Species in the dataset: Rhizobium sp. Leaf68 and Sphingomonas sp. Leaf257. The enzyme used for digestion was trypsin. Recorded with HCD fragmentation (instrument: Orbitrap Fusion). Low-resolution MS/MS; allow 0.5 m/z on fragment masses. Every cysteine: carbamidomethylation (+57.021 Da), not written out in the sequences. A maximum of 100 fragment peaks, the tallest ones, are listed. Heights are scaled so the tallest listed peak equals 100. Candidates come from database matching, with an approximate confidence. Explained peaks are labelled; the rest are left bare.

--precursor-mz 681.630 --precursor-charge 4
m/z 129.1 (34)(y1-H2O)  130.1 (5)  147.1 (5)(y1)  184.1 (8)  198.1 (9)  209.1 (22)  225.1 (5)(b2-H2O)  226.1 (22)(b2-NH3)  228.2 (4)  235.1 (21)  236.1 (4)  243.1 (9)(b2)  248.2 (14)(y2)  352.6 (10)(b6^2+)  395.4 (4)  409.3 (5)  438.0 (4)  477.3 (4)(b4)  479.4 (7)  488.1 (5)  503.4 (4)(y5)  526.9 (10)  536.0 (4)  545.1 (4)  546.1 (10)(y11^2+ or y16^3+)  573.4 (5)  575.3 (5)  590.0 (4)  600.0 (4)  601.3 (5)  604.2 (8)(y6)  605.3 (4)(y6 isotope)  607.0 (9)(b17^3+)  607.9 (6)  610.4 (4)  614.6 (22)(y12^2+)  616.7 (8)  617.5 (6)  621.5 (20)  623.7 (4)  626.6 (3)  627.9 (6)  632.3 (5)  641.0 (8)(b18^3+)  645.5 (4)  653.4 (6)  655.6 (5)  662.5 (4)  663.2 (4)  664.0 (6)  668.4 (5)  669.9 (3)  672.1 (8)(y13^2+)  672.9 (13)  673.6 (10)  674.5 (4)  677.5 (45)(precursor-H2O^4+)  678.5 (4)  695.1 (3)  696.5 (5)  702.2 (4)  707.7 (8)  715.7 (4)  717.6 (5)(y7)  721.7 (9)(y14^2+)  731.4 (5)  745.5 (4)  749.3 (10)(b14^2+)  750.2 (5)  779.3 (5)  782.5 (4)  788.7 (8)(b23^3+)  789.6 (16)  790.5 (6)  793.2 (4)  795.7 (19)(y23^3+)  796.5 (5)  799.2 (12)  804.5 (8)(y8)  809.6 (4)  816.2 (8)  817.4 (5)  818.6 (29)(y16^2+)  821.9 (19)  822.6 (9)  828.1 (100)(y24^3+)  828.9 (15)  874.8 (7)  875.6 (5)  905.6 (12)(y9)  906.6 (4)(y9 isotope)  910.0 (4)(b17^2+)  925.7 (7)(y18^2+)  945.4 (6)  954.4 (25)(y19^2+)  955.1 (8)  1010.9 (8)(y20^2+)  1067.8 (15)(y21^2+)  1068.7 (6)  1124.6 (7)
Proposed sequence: NKPHLNIGTIGHVDHGKTSLTAAITK [very strong]
Modifications: none
Chemical formula: C119H199N37O36
Share of listed intensity explained: 51%
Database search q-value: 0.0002